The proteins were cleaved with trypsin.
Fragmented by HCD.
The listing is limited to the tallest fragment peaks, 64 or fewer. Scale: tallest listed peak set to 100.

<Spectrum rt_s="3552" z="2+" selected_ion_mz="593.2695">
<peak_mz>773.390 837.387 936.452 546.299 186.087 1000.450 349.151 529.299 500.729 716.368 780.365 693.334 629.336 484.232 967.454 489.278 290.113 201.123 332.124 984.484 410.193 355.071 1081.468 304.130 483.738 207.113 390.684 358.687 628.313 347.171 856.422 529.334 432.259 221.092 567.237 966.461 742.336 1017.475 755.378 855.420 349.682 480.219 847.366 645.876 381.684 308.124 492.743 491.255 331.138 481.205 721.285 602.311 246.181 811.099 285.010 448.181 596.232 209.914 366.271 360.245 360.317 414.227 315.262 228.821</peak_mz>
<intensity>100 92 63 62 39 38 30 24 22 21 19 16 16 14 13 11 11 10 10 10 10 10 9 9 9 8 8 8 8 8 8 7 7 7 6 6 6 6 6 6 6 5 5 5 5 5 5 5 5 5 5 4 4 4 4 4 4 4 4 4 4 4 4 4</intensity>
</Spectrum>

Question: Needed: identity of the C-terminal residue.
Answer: Arginine, i.e. R.

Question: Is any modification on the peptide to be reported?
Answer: Yep: oxidation on M6.

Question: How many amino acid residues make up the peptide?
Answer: Number of residues: 12.

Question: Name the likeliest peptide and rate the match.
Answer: NAYGSM[Oxidation]GGGSLR (0.99)

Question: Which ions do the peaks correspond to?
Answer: 773.390: y9-CH4SO, 837.387: y9, 936.452: y10-CH4SO, 546.299: y6, 186.087: b2, 1000.450: y10, 349.151: b3, 500.729: y10^2, 716.368: y8-CH4SO, 780.365: y8, 693.334: y7, 629.336: y7-CH4SO, 489.278: y5, 290.113: int YGS-H2O, 201.123: int SL, 332.124: b3-NH3, 410.193: y9-H2O^2, 390.684: y8^2, 358.687: y8-CH4SO^2, 347.171: y7^2, 432.259: y4, 221.092: int YG, 381.684: y8-H2O^2, 308.124: int YGS, 331.138: b3-H2O

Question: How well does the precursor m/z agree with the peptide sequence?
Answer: The calculated value is m/z 593.2695, and the resulting error is 0.0 ppm.

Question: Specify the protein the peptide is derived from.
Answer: Bacteriochlorophyll c-binding protein (csmA, P0A314), residues 46 to 57.